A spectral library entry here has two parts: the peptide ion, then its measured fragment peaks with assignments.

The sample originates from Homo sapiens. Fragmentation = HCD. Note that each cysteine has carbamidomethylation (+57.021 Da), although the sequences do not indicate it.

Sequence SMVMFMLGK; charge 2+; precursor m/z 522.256
MZ=104.053|INT=170 [imm M]
MZ=110.071|INT=145
MZ=119.049|INT=24
MZ=120.080|INT=245 [imm F]
MZ=125.070|INT=33
MZ=129.102|INT=106 [y(1)-H2O]
MZ=130.086|INT=56 [y(1)-NH3]
MZ=131.070|INT=30
MZ=133.085|INT=363
MZ=136.075|INT=116
MZ=137.104|INT=22
MZ=137.116|INT=60
MZ=143.081|INT=999
MZ=147.112|INT=69 [y(1)]
MZ=151.137|INT=30
MZ=155.116|INT=21
MZ=155.127|INT=89
MZ=159.092|INT=24
MZ=171.076|INT=55
MZ=171.149|INT=23
MZ=175.096|INT=28
MZ=177.112|INT=119
MZ=185.127|INT=61
MZ=186.124|INT=20 [y(2)-H2O]
MZ=191.084|INT=809 [a(2)]
MZ=193.080|INT=23
MZ=197.128|INT=21
MZ=203.120|INT=200 [internal-MV-CO]
MZ=204.134|INT=219 [y(2)]
MZ=217.141|INT=19
MZ=218.146|INT=21
MZ=219.079|INT=648 [b(2)]
MZ=231.115|INT=117 [internal-MV]
MZ=246.123|INT=19
MZ=251.120|INT=71 [internal-MF-CO]
MZ=256.144|INT=21
MZ=261.122|INT=89
MZ=262.172|INT=25
MZ=268.210|INT=24
MZ=273.126|INT=23
MZ=279.115|INT=181 [internal-MF]
MZ=284.139|INT=20
MZ=317.217|INT=245 [y(3)]
MZ=318.148|INT=103 [b(3)]
MZ=359.100|INT=60
MZ=378.184|INT=157 [internal-VMF]
MZ=383.229|INT=27
MZ=389.241|INT=20
MZ=410.154|INT=131 [internal-MFM]
MZ=448.257|INT=168 [y(4)]
MZ=460.312|INT=19
MZ=481.236|INT=20
MZ=483.244|INT=78
MZ=483.740|INT=32
MZ=509.218|INT=31
MZ=573.396|INT=24
MZ=584.325|INT=19
MZ=595.323|INT=297 [y(5)]
MZ=627.351|INT=24
MZ=686.477|INT=23
MZ=726.364|INT=533 [y(6)]
MZ=758.450|INT=26
MZ=783.388|INT=28
MZ=825.432|INT=489 [y(7)]
Confidence in the match: 99%

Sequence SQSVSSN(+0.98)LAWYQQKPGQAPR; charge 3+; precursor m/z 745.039
MZ=119.081|INT=58
MZ=120.081|INT=132
MZ=127.087|INT=63 [internal-PG-CO]
MZ=129.102|INT=276
MZ=136.076|INT=142 [imm Y]
MZ=145.097|INT=217
MZ=147.113|INT=61
MZ=155.081|INT=357 [internal-PG]
MZ=159.091|INT=98 [imm W]
MZ=171.077|INT=78
MZ=173.092|INT=219
MZ=175.118|INT=84 [y(1)]
MZ=188.103|INT=61 [a(2)]
MZ=198.087|INT=78 [b(2)-H2O]
MZ=212.103|INT=86
MZ=216.097|INT=96 [b(2)]
MZ=219.149|INT=204
MZ=226.154|INT=93 [internal-KP]
MZ=230.112|INT=96
MZ=240.097|INT=106
MZ=244.165|INT=584
MZ=247.144|INT=79
MZ=255.144|INT=57 [y(2)-NH3]
MZ=272.170|INT=127 [y(2)]
MZ=283.140|INT=226 [internal-PGQ]
MZ=292.130|INT=64 [internal-YQ]
MZ=299.135|INT=57
MZ=316.152|INT=57 [internal-SN(+0.98)L]
MZ=343.209|INT=103 [y(3)]
MZ=370.173|INT=59
MZ=429.247|INT=66
MZ=484.166|INT=55
MZ=496.772|INT=75 [y(9)-NH3^2]
MZ=586.812|INT=208 [y(10)^2]
MZ=591.286|INT=60
MZ=621.366|INT=77
MZ=621.866|INT=257
MZ=625.340|INT=999 [y(6)]
MZ=679.849|INT=252 [y(11)^2]
MZ=681.672|INT=121
MZ=689.350|INT=63
MZ=694.900|INT=55
MZ=695.399|INT=235
MZ=715.369|INT=249 [y(12)^2]
MZ=735.929|INT=80
MZ=736.428|INT=102
MZ=753.433|INT=208 [y(7)]
MZ=771.910|INT=169 [y(13)^2]
MZ=829.427|INT=106 [y(14)^2]
MZ=829.928|INT=124 [y(14)^2 isotope]
MZ=842.524|INT=67
MZ=872.937|INT=228 [y(15)^2]
MZ=881.497|INT=154 [y(8)]
MZ=923.465|INT=179
MZ=948.978|INT=71
MZ=966.980|INT=352
MZ=992.535|INT=55 [y(9)-NH3]
MZ=1009.551|INT=214 [y(9)]
MZ=1022.504|INT=95
MZ=1031.020|INT=59
MZ=1172.616|INT=254 [y(10)]
MZ=1242.716|INT=115
MZ=1245.709|INT=103
MZ=1358.696|INT=141 [y(11)]
Confidence in the match: 99%

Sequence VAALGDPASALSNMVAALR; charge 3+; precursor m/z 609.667
MZ=102.055|INT=95
MZ=104.053|INT=102 [imm M]
MZ=110.071|INT=135
MZ=120.081|INT=999
MZ=129.102|INT=188
MZ=130.065|INT=111
MZ=136.076|INT=324
MZ=137.116|INT=92
MZ=141.102|INT=110
MZ=143.118|INT=295 [a(2)]
MZ=147.113|INT=200
MZ=155.127|INT=100
MZ=157.133|INT=210
MZ=159.092|INT=88
MZ=167.056|INT=89
MZ=169.097|INT=178
MZ=171.112|INT=581 [b(2)]
MZ=173.128|INT=93
MZ=175.119|INT=449 [y(1)]
MZ=183.149|INT=114
MZ=185.128|INT=288
MZ=187.144|INT=86
MZ=190.053|INT=411
MZ=197.128|INT=138
MZ=199.180|INT=170
MZ=201.087|INT=116
MZ=201.123|INT=219
MZ=202.082|INT=126
MZ=211.144|INT=135
MZ=215.139|INT=216
MZ=224.987|INT=99
MZ=227.175|INT=105
MZ=233.165|INT=129
MZ=239.095|INT=297
MZ=242.150|INT=462 [b(3)]
MZ=243.134|INT=156
MZ=256.130|INT=96 [internal-PAS]
MZ=260.196|INT=88
MZ=285.009|INT=157
MZ=286.139|INT=94 [internal-LGD]
MZ=299.061|INT=216
MZ=314.171|INT=87
MZ=327.168|INT=103 [internal-PASA]
MZ=355.069|INT=773
MZ=357.176|INT=87 [internal-ALGD]
MZ=359.241|INT=135 [y(3)]
MZ=382.699|INT=87
MZ=430.276|INT=591 [y(4)]
MZ=527.284|INT=204 [b(6)]
MZ=529.346|INT=567 [y(5)]
MZ=556.292|INT=98
MZ=569.341|INT=497
MZ=579.349|INT=328
MZ=660.385|INT=269 [y(6)]
MZ=685.339|INT=167
MZ=764.391|INT=126 [b(9)-H2O]
MZ=774.428|INT=331 [y(7)]
MZ=798.422|INT=149
MZ=844.438|INT=127 [y(8)-NH3]
MZ=853.436|INT=115 [b(10)]
MZ=861.459|INT=713 [y(8)]
MZ=927.526|INT=86
MZ=974.546|INT=215 [y(9)]
MZ=1132.613|INT=148 [y(11)]
Confidence in the match: 99%

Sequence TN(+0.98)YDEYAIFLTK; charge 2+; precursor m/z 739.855
MZ=120.080|INT=388 [imm F]
MZ=129.102|INT=97 [y(1)-H2O]
MZ=130.086|INT=90 [y(1)-NH3]
MZ=136.075|INT=999 [imm Y]
MZ=147.112|INT=298 [y(1)]
MZ=158.963|INT=62
MZ=171.075|INT=49
MZ=171.112|INT=51
MZ=205.097|INT=53
MZ=216.097|INT=171
MZ=217.081|INT=604 [b(2)]
MZ=226.950|INT=241
MZ=230.149|INT=160 [y(2)-H2O]
MZ=233.091|INT=59
MZ=240.966|INT=51
MZ=248.159|INT=632 [y(2)]
MZ=251.101|INT=468 [internal-N(+0.98)Y-CO]
MZ=264.927|INT=167
MZ=279.096|INT=89 [internal-N(+0.98)Y]
MZ=299.060|INT=265
MZ=316.164|INT=49
MZ=334.139|INT=70
MZ=348.189|INT=57 [internal-YAI]
MZ=352.148|INT=622 [a(3)]
MZ=361.242|INT=287 [y(3)]
MZ=362.133|INT=154 [b(3)-H2O]
MZ=380.142|INT=377 [b(3)]
MZ=394.122|INT=78 [internal-N(+0.98)YD]
MZ=439.232|INT=56
MZ=472.339|INT=49
MZ=477.159|INT=155 [b(4)-H2O]
MZ=479.175|INT=91 [internal-DEYA]
MZ=495.168|INT=282 [b(4)]
MZ=495.260|INT=59 [internal-YAIF]
MZ=508.310|INT=790 [y(4)]
MZ=592.258|INT=60
MZ=606.201|INT=179 [b(5)-H2O]
MZ=621.396|INT=263 [y(5)]
MZ=624.212|INT=58 [b(5)]
MZ=627.283|INT=54
MZ=689.331|INT=55 [y(11)^2]
MZ=689.832|INT=61 [y(11)^2 isotope]
MZ=692.430|INT=592 [y(6)]
MZ=700.294|INT=57
MZ=710.300|INT=59
MZ=730.853|INT=170 [precursor-H2O^2]
MZ=733.600|INT=59
MZ=734.624|INT=49
MZ=768.550|INT=72
MZ=768.614|INT=57
MZ=769.264|INT=73 [b(6)-H2O]
MZ=787.278|INT=72 [b(6)]
MZ=840.300|INT=86 [b(7)-H2O]
MZ=855.491|INT=610 [y(7)]
MZ=921.370|INT=70
MZ=953.379|INT=64 [b(8)-H2O]
MZ=971.404|INT=53 [b(8)]
MZ=972.387|INT=51
MZ=984.536|INT=434 [y(8)]
MZ=985.443|INT=61
MZ=1099.561|INT=976 [y(9)]
MZ=1100.456|INT=56 [b(9)-H2O]
MZ=1262.625|INT=180 [y(10)]
MZ=1263.625|INT=236 [y(10) isotope]
Confidence in the match: 99%

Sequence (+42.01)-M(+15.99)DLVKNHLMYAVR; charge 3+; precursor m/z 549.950
MZ=110.071|INT=60 [imm H]
MZ=129.102|INT=60
MZ=162.058|INT=50 [a(1)]
MZ=175.119|INT=107 [y(1)]
MZ=190.053|INT=610 [b(1)]
MZ=201.123|INT=47 [internal-DL-CO]
MZ=217.137|INT=52
MZ=229.118|INT=62 [internal-DL]
MZ=305.080|INT=209 [b(2)]
MZ=326.170|INT=39
MZ=345.224|INT=107 [y(3)]
MZ=354.166|INT=49 [b(3)-CH4SO]
MZ=376.712|INT=42 [y(6)^2]
MZ=390.170|INT=84 [a(3)]
MZ=402.721|INT=47
MZ=416.718|INT=38
MZ=417.213|INT=37
MZ=418.165|INT=159 [b(3)]
MZ=421.719|INT=83
MZ=434.721|INT=207
MZ=445.238|INT=54 [y(7)^2]
MZ=448.591|INT=60 [y(11)^3]
MZ=448.719|INT=373 [b(7)^2]
MZ=449.214|INT=268
MZ=459.264|INT=36
MZ=473.262|INT=50
MZ=486.933|INT=69 [y(12)^3]
MZ=487.268|INT=184
MZ=491.261|INT=86 [y(4)-NH3]
MZ=502.261|INT=62 [y(8)^2]
MZ=502.760|INT=77 [y(8)^2 isotope]
MZ=505.261|INT=247 [b(8)^2]
MZ=508.288|INT=519 [y(4)]
MZ=517.234|INT=47 [b(4)]
MZ=522.941|INT=136
MZ=528.617|INT=736 [precursor-CH4SO^3]
MZ=528.949|INT=806 [precursor-CH4SO^3 isotope]
MZ=536.277|INT=57
MZ=538.270|INT=41
MZ=539.274|INT=42
MZ=544.276|INT=272 [precursor-NH3^3]
MZ=557.794|INT=47 [y(9)-NH3^2]
MZ=566.308|INT=227 [y(9)^2]
MZ=595.815|INT=60
MZ=607.329|INT=51 [y(10)-NH3^2]
MZ=615.843|INT=334 [y(10)^2]
MZ=639.329|INT=999 [y(5)]
MZ=665.819|INT=38
MZ=672.382|INT=151 [y(11)^2]
MZ=672.885|INT=152 [y(11)^2 isotope]
MZ=721.386|INT=84 [y(12)-NH3^2]
MZ=721.886|INT=86 [y(12)-NH3^2 isotope]
MZ=729.898|INT=724 [y(12)^2]
MZ=739.350|INT=40
MZ=752.413|INT=298 [y(6)]
MZ=759.366|INT=39 [b(6)]
MZ=832.433|INT=40 [b(7)-CH4SO]
MZ=842.430|INT=72
MZ=889.471|INT=83 [y(7)]
MZ=896.432|INT=206 [b(7)]
MZ=898.417|INT=64
MZ=984.480|INT=59
MZ=1003.520|INT=45 [y(8)]
MZ=1004.504|INT=46
Confidence in the match: 99%

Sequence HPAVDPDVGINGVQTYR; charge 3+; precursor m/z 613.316
MZ=110.072|INT=95 [imm H]
MZ=129.103|INT=106
MZ=130.066|INT=56
MZ=136.077|INT=175 [imm Y]
MZ=143.119|INT=217 [internal-AV-CO]
MZ=158.093|INT=67 [y(1)-NH3]
MZ=159.092|INT=69
MZ=169.098|INT=65 [internal-PA]
MZ=171.113|INT=73 [internal-AV]
MZ=172.073|INT=89 [internal-NG]
MZ=175.120|INT=394 [y(1)]
MZ=212.105|INT=67
MZ=213.089|INT=194 [internal-DP]
MZ=226.120|INT=82
MZ=228.136|INT=60 [internal-IN]
MZ=235.121|INT=489 [b(2)]
MZ=237.125|INT=62
MZ=244.076|INT=77
MZ=266.152|INT=87
MZ=271.142|INT=102 [internal-NGV]
MZ=285.090|INT=108
MZ=288.147|INT=345 [b(3)-H2O]
MZ=302.116|INT=80
MZ=303.179|INT=110
MZ=315.114|INT=69
MZ=338.186|INT=178 [y(2)]
MZ=339.206|INT=70
MZ=383.196|INT=198 [internal-PAVD]
MZ=405.231|INT=74 [b(4)]
MZ=439.233|INT=302 [y(3)]
MZ=502.244|INT=482 [b(5)-H2O]
MZ=506.242|INT=87
MZ=520.255|INT=346 [b(5)]
MZ=529.277|INT=147
MZ=532.255|INT=59
MZ=549.282|INT=183 [y(4)-H2O]
MZ=550.270|INT=193 [y(4)-NH3]
MZ=567.293|INT=770 [y(4)]
MZ=595.273|INT=109 [internal-PAVDPD]
MZ=630.326|INT=80
MZ=666.358|INT=195 [y(5)]
MZ=687.380|INT=61
MZ=688.389|INT=81
MZ=714.325|INT=465 [b(7)-H2O]
MZ=723.383|INT=808 [y(6)]
MZ=725.412|INT=60
MZ=732.336|INT=613 [b(7)]
MZ=761.369|INT=67
MZ=795.466|INT=64
MZ=802.389|INT=112
MZ=813.396|INT=67 [b(8)-H2O]
MZ=819.409|INT=88 [y(7)-H2O]
MZ=820.401|INT=290 [y(7)-NH3]
MZ=831.401|INT=129 [b(8)]
MZ=837.427|INT=999 [y(7)]
MZ=851.452|INT=60
MZ=870.415|INT=181 [b(9)-H2O]
MZ=888.426|INT=688 [b(9)]
MZ=924.429|INT=105
MZ=933.488|INT=64 [y(8)-NH3]
MZ=950.510|INT=74 [y(8)]
MZ=990.508|INT=196 [y(9)-NH3]
MZ=1001.508|INT=82 [b(10)]
MZ=1007.535|INT=222 [y(9)]
Confidence in the match: 99%